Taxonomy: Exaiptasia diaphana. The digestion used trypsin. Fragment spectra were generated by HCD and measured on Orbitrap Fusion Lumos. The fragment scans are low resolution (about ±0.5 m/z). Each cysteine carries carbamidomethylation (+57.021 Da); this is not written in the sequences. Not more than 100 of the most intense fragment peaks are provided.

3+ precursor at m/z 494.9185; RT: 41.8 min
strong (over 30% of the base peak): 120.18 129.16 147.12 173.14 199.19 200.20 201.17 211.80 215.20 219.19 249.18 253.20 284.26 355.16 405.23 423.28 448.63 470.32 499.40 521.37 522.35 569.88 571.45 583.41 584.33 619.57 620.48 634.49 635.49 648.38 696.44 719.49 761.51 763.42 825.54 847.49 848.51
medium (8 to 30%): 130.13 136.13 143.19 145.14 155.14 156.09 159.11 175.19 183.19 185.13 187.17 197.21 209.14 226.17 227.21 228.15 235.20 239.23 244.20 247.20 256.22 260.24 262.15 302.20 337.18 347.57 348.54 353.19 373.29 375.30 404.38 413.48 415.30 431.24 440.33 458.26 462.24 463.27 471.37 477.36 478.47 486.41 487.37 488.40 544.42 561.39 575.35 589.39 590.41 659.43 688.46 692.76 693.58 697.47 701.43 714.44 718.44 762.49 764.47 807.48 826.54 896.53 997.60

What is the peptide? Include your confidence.
ENEITAELLDAHK (prob. 99%)

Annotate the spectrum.
129.16 y1-H2O
583.41 y5
696.44 y6
470.32 y4
499.40 y9²⁺
355.16 y3 or b3-H2O
825.54 y7
147.12 y1
448.63 y8²⁺
284.26 y2
226.17 b2-H2O
413.48 y7²⁺
896.53 y8
997.60 y9
458.26 a4
244.20 b2
697.47 y6 isotope
826.54 y7 isotope

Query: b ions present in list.
b2.